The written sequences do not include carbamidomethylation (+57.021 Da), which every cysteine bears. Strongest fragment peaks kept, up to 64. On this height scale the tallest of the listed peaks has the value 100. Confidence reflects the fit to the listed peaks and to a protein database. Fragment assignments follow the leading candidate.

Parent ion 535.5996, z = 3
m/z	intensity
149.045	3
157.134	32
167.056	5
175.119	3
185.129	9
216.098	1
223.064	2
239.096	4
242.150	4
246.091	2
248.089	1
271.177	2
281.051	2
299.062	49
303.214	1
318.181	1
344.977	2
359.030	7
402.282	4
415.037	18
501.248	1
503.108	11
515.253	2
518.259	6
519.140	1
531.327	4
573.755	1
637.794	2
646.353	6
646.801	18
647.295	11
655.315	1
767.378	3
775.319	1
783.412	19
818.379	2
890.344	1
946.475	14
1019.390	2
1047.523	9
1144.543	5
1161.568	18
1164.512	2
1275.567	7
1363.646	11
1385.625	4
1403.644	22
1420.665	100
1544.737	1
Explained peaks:
1420.665,y12
157.134,a2
1403.644,y12-NH3
783.412,y6
1161.568,y9
646.801,y10++
946.475,y7
1363.646,y11
1047.523,y8
185.129,b2
646.353,y5
1144.543,y9-NH3
242.150,b3
402.282,y3
531.327,y4
767.378,y13++
246.091,MN internal
216.098,NT internal
303.214,y2
Proposed peptide: ALGAMNTYHDEVRK (confidence 99%)
Backbone bonds with an ion: 12 of 13
Protein: leucine--tRNA ligase (LOC113508534, A0A7E5X4Q3)
Protein positions: 543-556
Neutral mass: 1603.777 Da
Order not shown by the fragments: R13-K14

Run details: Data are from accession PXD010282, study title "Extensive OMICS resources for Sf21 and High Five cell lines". The study's record names Spodoptera frugiperda and Trichoplusia ni. Experimental condition: strain: High Five; material: cells; extract: tryptic peptides, high pH reversed-phase prefractionated; method: MaxQuant Andromeda peak list, HCD FTMS. The protein sample was treated with trypsin for digestion. Fragments with a clear isotope pattern were recalculated as singly charged ions.